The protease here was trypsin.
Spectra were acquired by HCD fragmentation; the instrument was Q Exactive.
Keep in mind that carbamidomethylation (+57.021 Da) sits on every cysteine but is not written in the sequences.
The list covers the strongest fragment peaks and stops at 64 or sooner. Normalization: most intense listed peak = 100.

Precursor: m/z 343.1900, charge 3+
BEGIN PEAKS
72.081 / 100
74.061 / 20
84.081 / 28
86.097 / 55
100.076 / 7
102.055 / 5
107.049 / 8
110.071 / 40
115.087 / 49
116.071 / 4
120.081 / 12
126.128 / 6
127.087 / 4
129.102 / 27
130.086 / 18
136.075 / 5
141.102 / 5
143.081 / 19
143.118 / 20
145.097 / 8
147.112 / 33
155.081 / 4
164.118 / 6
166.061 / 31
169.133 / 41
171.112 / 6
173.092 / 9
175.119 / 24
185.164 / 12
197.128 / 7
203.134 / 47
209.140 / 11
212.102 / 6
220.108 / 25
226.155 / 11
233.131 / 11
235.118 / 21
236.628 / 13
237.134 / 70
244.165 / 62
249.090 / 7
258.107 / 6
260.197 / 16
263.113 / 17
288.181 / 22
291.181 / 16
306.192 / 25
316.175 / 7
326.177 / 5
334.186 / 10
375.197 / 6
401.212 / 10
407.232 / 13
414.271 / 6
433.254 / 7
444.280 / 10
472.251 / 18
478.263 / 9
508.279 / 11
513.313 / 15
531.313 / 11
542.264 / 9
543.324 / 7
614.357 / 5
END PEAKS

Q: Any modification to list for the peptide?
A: Yes. Modification(s): oxidation on M7.

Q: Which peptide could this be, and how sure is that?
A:
1. VHPVSTM(ox)IK	high, 99%

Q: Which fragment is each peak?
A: V immonium 72.081 | y1^2 74.061 | K-NH3 immonium 84.081 | L/I immonium 86.097 | H immonium 110.071 | y1-H2O 129.102 | y1-NH3 130.086 | y1 147.112 | a2 209.140 | b2 237.134 | y2 260.197 | a3 306.192 | b3-H2O 316.175 | b3 334.186 | y3 407.232 | b4 433.254 | y4-CH4SO 444.280 | y4 508.279 | y5-CH4SO 531.313

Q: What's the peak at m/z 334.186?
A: m/z 334.186 is assigned as b3, that is, the first 3 residues (VHP), charge 1+.

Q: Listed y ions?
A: y1, y2, y3 and y4.